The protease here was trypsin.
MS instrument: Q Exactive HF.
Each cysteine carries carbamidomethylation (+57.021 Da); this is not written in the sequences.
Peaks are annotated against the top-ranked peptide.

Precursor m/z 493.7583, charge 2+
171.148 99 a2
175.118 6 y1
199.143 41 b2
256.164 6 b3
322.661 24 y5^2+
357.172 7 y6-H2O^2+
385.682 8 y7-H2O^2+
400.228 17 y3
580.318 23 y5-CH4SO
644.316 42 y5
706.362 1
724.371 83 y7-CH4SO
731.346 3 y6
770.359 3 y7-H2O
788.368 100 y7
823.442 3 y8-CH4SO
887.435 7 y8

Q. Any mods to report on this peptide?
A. Affirmative: oxidation on M6.

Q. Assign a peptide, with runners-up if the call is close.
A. VVGSPM(+15.99)PQR (confidence 99%)

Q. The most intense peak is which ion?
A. Ion y7 is the peak at m/z 788.368: the last 7 residues (GSPMPQR), charge 1+.

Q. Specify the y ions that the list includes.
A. y1, y3, y5, y6, y7 and y8.